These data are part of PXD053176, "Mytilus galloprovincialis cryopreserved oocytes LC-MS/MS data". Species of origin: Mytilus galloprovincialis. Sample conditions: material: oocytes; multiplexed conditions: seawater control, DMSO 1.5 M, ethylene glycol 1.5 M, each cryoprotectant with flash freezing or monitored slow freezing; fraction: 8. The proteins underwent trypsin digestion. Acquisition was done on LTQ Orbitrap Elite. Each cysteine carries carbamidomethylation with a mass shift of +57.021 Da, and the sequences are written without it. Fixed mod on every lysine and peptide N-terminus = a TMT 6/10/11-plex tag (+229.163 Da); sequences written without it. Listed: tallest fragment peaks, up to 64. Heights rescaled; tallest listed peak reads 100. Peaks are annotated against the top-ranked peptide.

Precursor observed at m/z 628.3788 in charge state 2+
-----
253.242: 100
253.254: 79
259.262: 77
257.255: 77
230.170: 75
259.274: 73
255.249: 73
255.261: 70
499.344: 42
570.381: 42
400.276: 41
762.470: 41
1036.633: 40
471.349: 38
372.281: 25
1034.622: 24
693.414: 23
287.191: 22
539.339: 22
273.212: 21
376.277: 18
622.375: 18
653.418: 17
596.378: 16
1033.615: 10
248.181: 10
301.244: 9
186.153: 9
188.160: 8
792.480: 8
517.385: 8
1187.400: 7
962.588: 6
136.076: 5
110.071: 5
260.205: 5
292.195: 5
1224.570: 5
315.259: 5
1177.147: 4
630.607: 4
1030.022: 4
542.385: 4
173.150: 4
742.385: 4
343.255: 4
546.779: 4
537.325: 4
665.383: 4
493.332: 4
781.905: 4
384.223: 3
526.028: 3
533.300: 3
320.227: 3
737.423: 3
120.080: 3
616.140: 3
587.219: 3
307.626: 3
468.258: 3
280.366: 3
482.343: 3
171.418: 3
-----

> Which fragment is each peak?
376.277: y1 +K, 539.339: y2 +Y, 287.191: b1 +G, 400.276: b2 +L, 499.344: b3 +V, 570.381: b4 +A, 622.375: y3-CH4SO, 693.414: y4-CH4SO, 792.480: y5-CH4SO, 653.418: b5-CH4SO, 372.281: a2, 471.349: a3, 542.385: a4, 596.378: precursor-CH4SO++, 136.076: Y immonium, 230.170: intact tag

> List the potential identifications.
GLVAM(+15.99)YK
Estimated probability: 99%

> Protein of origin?
NADH dehydrogenase [ubiquinone] 1 beta subcomplex subunit 10 (MGAL_10B075031, A0A8B6D4L4), residues 15 to 21.

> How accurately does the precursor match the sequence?
The calculated m/z comes out at 628.3779, for an error of +1.5 ppm.

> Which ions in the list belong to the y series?
y1 and y2.